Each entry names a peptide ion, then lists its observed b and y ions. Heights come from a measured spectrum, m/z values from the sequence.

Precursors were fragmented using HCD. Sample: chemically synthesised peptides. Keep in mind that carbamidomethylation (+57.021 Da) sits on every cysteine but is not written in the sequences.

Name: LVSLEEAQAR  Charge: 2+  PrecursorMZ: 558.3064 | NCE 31
BEGIN PEAKS
175.119	3.1 "y1"
213.160	23.5 "b2"
246.156	3.1 "y2"
300.192	8.3 "b3"
352.172	0.4 "y6 2+"
374.215	3.0 "y3"
408.714	1.2 "y7 2+"
413.276	0.2 "b4"
445.252	10.6 "y4"
452.230	0.6 "y8 2+"
501.764	0.7 "y9 2+"
542.318	0.3 "b5"
574.294	17.9 "y5"
703.337	32.8 "y6"
816.421	14.0 "y7"
903.453	100.0 "y8"
1002.521	4.9 "y9"
END PEAKS

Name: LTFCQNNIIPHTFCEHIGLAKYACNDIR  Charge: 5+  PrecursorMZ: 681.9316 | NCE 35
BEGIN PEAKS
175.119	21.8 "y1"
215.139	25.3 "b2"
288.203	100.0 "y2"
403.230	3.4 "y3"
456.206	2.6 "y7 2+"
517.273	4.8 "y4"
520.253	5.5 "y8 2+"
522.238	2.7 "b4"
555.772	2.9 "y9 2+"
607.291	3.7 "y15 3+"
612.314	2.5 "y10 2+"
640.824	11.6 "y11 2+"
656.314	2.3 "y16 3+"
677.304	11.9 "y5"
697.366	8.9 "y12 2+"
720.359	1.8 "b12 2+"
728.344	3.0 "b18 3+"
735.682	11.2 "y18 3+"
748.341	20.9 "y6"
765.896	6.1 "y13 2+"
768.033	20.1 "y19 3+"
878.383	6.5 "b7"
910.433	6.2 "y15 2+"
910.449	6.2 "b23 3+"
911.404	28.9 "y7"
983.967	8.6 "y16 2+"
991.467	4.0 "b8"
1034.491	16.4 "y17 2+"
1039.499	9.9 "y8"
1103.020	5.2 "y18 2+"
1110.536	10.4 "y9"
1151.546	15.5 "y19 2+"
1280.642	12.4 "y11"
1393.726	3.5 "y12"
END PEAKS

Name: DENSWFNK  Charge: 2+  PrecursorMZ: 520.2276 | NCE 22
BEGIN PEAKS
147.113	11.9 "y1"
245.077	66.9 "b2"
261.156	22.9 "y2"
341.171	0.6 "y5 2+"
359.120	12.9 "b3"
398.193	6.0 "y6 2+"
408.224	28.0 "y3"
446.152	11.2 "b4"
462.714	2.8 "y7 2+"
594.303	24.4 "y4"
632.231	2.6 "b5"
681.336	38.4 "y5"
779.299	5.0 "b6"
795.378	100.0 "y6"
893.342	2.6 "b7"
END PEAKS

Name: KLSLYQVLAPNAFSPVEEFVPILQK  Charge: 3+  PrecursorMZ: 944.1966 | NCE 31
BEGIN PEAKS
147.113	6.8 "y1"
242.186	1.5 "b2"
275.171	14.2 "y2"
299.700	0.4 "y5 2+"
329.218	1.3 "b3"
367.216	1.3 "b6 2+"
388.255	23.4 "y3"
416.750	1.5 "b7 2+"
442.302	3.7 "b4"
501.340	2.6 "y4"
508.811	2.1 "b9 2+"
551.811	0.2 "y9 2+"
557.337	1.4 "b10 2+"
598.392	100.0 "y5"
601.345	0.6 "y10 2+"
605.366	4.1 "b5"
614.358	3.8 "b11 2+"
649.871	39.4 "y11 2+"
649.877	39.4 "b12 2+"
693.387	6.1 "y12 2+"
697.461	13.8 "y6"
723.411	0.8 "b13 2+"
733.424	4.5 "b6"
766.922	1.8 "y13 2+"
766.927	1.8 "b14 2+"
815.454	1.8 "b15 2+"
832.493	9.9 "b7"
844.529	10.6 "y7"
864.988	0.3 "b16 2+"
907.988	3.2 "y16 2+"
943.507	1.2 "y17 2+"
945.577	13.1 "b8"
973.572	9.4 "y8"
994.030	0.6 "b18 2+"
1016.614	38.4 "b9"
1102.614	15.1 "y9"
1113.667	0.6 "b10"
1201.683	3.9 "y10"
1227.710	2.2 "b11"
1298.735	28.6 "y11"
1298.747	28.6 "b12"
1385.767	8.1 "y12"
1445.815	4.4 "b13"
1532.836	7.9 "y13"
1532.847	7.9 "b14"
1603.873	0.3 "y14"
END PEAKS

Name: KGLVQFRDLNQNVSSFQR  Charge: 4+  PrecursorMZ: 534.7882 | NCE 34
BEGIN PEAKS
175.119	13.0 "y1"
186.124	3.6 "b2"
225.627	1.0 "y3 2+"
263.671	2.2 "b5 2+"
299.208	5.2 "b3"
303.178	6.9 "y2"
312.659	0.9 "y5 2+"
362.193	0.7 "y6 2+"
391.224	2.0 "b10 3+"
398.276	7.8 "b4"
415.256	1.7 "b7 2+"
433.910	1.4 "b11 3+"
450.246	13.8 "y3"
471.925	0.7 "b12 3+"
472.769	11.4 "b8 2+"
504.948	1.2 "b13 3+"
526.335	1.6 "b5"
529.311	15.7 "b9 2+"
537.278	37.8 "y4"
586.333	36.8 "b10 2+"
624.310	100.0 "y5"
650.362	34.1 "b11 2+"
707.383	31.5 "b12 2+"
723.378	10.9 "y6"
756.918	1.3 "b13 2+"
837.421	2.9 "y7"
944.531	1.2 "b8"
1057.615	0.7 "b9"
1171.658	1.7 "b10"
END PEAKS

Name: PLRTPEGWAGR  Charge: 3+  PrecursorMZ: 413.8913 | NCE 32
BEGIN PEAKS
152.092	0.9 "y3 2+"
175.119	18.3 "y1"
184.126	3.0 "b3 2+"
211.144	3.2 "b2"
232.140	17.7 "y2"
234.650	8.3 "b4 2+"
245.132	1.8 "y4 2+"
273.643	0.6 "y5 2+"
283.176	3.5 "b5 2+"
303.178	70.6 "y3"
347.698	8.6 "b6 2+"
367.245	7.6 "b3"
376.208	4.6 "b7 2+"
386.690	2.7 "y7 2+"
437.214	1.5 "y8 2+"
468.293	16.5 "b4"
489.257	18.8 "y4"
515.265	30.2 "y9 2+"
546.278	60.3 "y5"
571.807	100.0 "y10 2+"
675.321	11.1 "y6"
694.388	8.9 "b6"
751.410	25.3 "b7"
772.374	10.5 "y7"
873.421	6.5 "y8"
937.489	0.7 "b8"
END PEAKS

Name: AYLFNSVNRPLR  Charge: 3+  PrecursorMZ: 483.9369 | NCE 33
BEGIN PEAKS
175.119	5.8 "y1"
235.108	13.7 "b2"
271.182	0.3 "y4 2+"
288.203	0.2 "y2"
328.204	0.6 "y5 2+"
348.192	1.4 "b3"
377.738	1.2 "y6 2+"
385.256	3.8 "y3"
421.254	3.4 "y7 2+"
478.275	17.6 "y8 2+"
541.357	0.2 "y4"
551.809	65.7 "y9 2+"
608.352	100.0 "y10 2+"
655.400	0.5 "y5"
689.883	9.3 "y11 2+"
754.468	0.3 "y6"
841.500	0.4 "y7"
955.543	0.6 "y8"
END PEAKS

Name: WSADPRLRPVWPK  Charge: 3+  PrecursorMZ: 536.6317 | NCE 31
BEGIN PEAKS
147.113	2.8 "y1"
244.166	4.1 "y2"
274.119	4.2 "b2"
345.156	0.9 "b3"
460.183	6.3 "b4"
574.856	100.0 "y9 2+"
589.825	1.1 "b10 2+"
626.366	0.9 "y5"
667.888	3.0 "y11 2+"
682.865	4.8 "b11 2+"
711.404	16.0 "y12 2+"
731.391	1.6 "b12 2+"
782.467	0.3 "y6"
895.551	0.3 "y7"
END PEAKS

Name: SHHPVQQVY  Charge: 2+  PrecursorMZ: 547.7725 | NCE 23
BEGIN PEAKS
182.081	9.9 "y1"
225.098	2.8 "b2"
281.150	14.6 "y2"
343.672	1.6 "b6 2+"
362.157	6.7 "b3"
407.701	59.8 "b7 2+"
409.208	4.3 "y3"
457.236	100.0 "b8 2+"
537.267	3.3 "y4"
558.278	7.6 "b5"
636.335	0.2 "y5"
686.337	8.6 "b6"
733.388	3.4 "y6"
814.395	24.7 "b7"
870.447	1.6 "y7"
913.464	8.0 "b8"
END PEAKS

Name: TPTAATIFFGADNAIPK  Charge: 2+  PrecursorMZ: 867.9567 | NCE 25
BEGIN PEAKS
147.113	2.2 "y1"
199.108	8.2 "b2"
244.166	100.0 "y2"
300.155	5.2 "b3"
357.250	6.8 "y3"
371.193	14.6 "b4"
428.287	1.8 "y4"
442.230	26.0 "b5"
540.280	0.4 "y10 2+"
542.330	6.2 "y5"
543.277	17.7 "b6"
596.822	0.1 "y11 2+"
656.361	15.4 "b7"
657.357	5.9 "y6"
718.383	0.1 "y14 2+"
728.394	5.2 "y7"
768.906	0.9 "y15 2+"
785.415	39.1 "y8"
803.430	9.2 "b8"
817.433	6.6 "y16 2+"
932.484	33.4 "y9"
950.498	7.5 "b9"
1007.520	2.1 "b10"
1078.557	2.0 "b11"
1079.552	55.5 "y10"
1192.636	19.0 "y11"
1293.684	25.2 "y12"
1307.627	1.0 "b13"
1364.721	13.6 "y13"
1378.664	6.1 "b14"
1435.758	5.4 "y14"
1491.748	19.5 "b15"
1536.806	4.4 "y15"
END PEAKS

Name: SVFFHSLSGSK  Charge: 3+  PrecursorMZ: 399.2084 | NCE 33
BEGIN PEAKS
147.113	25.4 "y1"
187.108	23.5 "b2"
234.145	17.1 "y2"
291.166	18.8 "y3"
334.176	2.0 "b3"
358.190	100.0 "y7 2+"
378.198	44.5 "y4"
431.725	23.3 "y8 2+"
491.282	23.8 "y5"
505.259	10.4 "y9 2+"
554.793	0.7 "y10 2+"
578.314	87.8 "y6"
618.303	0.7 "b5"
715.373	49.0 "y7"
862.442	7.5 "y8"
END PEAKS